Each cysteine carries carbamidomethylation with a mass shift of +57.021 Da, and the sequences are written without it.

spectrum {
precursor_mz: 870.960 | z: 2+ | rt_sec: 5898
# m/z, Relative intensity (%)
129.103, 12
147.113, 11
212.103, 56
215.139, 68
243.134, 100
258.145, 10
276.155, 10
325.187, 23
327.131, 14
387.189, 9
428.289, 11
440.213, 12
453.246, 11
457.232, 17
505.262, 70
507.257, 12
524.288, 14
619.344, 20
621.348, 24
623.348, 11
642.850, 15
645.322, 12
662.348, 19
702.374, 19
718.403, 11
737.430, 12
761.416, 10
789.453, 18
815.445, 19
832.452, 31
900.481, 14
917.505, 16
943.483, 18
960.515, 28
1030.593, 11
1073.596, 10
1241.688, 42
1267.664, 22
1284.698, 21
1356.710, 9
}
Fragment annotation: 147.113 y1 +K; 276.155 y2 +E; 505.262 y4 +TQ; 662.348 y5 +R[+0.9840]; 761.416 y6 +V; 832.452 y7 +A; 960.515 y8 +Q; 1073.596 y9 +I; 1284.698 y11 +PN; 642.850 y11++; 243.134 b2 +LE; 457.232 b4 +VD; 129.103 y1-H2O; 258.145 y2-H2O; 387.189 y3-NH3; 645.322 y5-NH3; 943.483 y8-NH3; 1267.664 y11-NH3; 215.139 a2; 212.103 internal PN; 325.187 internal PNI; 327.131 internal DPN; 440.213 internal DPNI; 453.246 internal PNIQ; 623.348 internal PNIQAV
Best hit: LEVDPNIQAVR[+0.9840]TQEK
Estimated confidence: low, 60%
Competing matches: LEVDPNIQAVRTQ[+0.9840]EK (low, 40%)
Source protein: Keratin, type II cytoskeletal 8 (KRT8, P05787)
Position in protein: 78-92
Species: Homo sapiens

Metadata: Biological source: Homo sapiens. Sample details: material: colon mucosa biopsy (sigmoid); clinical group: healthy control; method: nanoLC C18, Q Exactive Plus, positive DDA, label-free. The fragments were produced by HCD.